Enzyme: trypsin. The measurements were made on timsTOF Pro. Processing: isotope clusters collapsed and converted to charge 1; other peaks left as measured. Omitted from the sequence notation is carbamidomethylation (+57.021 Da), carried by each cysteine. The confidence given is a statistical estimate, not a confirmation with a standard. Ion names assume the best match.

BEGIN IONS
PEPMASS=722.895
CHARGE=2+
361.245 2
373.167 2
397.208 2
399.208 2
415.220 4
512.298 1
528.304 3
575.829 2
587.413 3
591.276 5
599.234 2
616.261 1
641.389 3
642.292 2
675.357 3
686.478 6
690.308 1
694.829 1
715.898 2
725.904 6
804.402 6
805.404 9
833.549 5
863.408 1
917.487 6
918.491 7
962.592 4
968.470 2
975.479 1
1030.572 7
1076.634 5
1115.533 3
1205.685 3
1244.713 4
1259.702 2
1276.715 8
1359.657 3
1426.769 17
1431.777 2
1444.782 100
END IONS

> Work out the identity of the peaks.
y3 +SHR 399.208
y4 +I 512.298
y5 +Y 675.357
y6 +E 804.402
y7 +L 917.487
y8 +I 1030.572
y9 +K[+86.0368] 1244.713
b3 +EAK[+86.0368] 415.220
b4 +I 528.304
b5 +L 641.389
b3-H2O 397.208
parent 1444.782

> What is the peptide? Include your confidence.
EAK[+86.0368]ILEYISHR
Confidence: very likely, 90%

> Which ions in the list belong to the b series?
b3, b4 and b5.

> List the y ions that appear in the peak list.
y3, y4, y5, y6, y7, y8 and y9.

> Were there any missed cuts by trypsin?
No.